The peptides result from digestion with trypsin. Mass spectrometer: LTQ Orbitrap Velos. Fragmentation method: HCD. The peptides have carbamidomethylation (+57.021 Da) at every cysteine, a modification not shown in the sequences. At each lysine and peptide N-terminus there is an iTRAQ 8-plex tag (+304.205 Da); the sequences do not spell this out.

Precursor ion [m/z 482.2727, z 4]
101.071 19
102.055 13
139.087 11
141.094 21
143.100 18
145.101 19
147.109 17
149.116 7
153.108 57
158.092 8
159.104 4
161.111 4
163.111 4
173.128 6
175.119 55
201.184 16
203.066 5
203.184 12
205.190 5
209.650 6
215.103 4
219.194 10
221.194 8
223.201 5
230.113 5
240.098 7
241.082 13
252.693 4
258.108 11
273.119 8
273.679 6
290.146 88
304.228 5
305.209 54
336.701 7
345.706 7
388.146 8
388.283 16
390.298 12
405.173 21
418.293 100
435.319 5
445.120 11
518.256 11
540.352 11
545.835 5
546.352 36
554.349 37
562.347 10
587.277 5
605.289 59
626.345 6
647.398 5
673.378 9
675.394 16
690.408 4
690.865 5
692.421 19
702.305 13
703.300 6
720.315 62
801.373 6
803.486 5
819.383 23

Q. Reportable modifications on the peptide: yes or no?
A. No, nothing to report.

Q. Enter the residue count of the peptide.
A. It has 11 residues.

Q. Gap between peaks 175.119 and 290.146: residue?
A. The difference is 115.027, which corresponds to aspartate (D), residue mass 115.027.

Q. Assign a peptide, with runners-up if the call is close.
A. IQEKVDSIDDR
P(correct): 99%

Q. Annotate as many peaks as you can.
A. imm. Q = 101.07 | imm. E = 102.06 | y1-NH3 = 158.09 | y1 = 175.12 | internal DS = 203.07 | internal VD = 215.10 | internal QE-CO = 230.11 | internal QE-H2O = 240.10 | internal QE = 258.11 | y2-NH3 = 273.12 | y2 = 290.15 | tag ion = 305.21 | y3-NH3 = 388.15 | a1 = 390.30 | y3 = 405.17 | b1 = 418.29 | y4 = 518.26 | b4-NH3^2 = 545.84 | b2 = 546.35 | b4^2 = 554.35 | internal EK = 562.35 | y5-H2O = 587.28 | y5 = 605.29 | y8^2 = 626.35 | a3 = 647.40 | b3 = 675.39 | internal QEK = 690.41 | y9^2 = 690.87 | y6-H2O = 702.31 | y6-H2O 13C = 703.30 | y6 = 720.32 | y7-H2O = 801.37 | y7 = 819.38

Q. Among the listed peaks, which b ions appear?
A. b1, b2, b3 and b4.

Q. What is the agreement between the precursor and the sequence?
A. The m/z calculates to 482.2743, so the error is -3.2 ppm.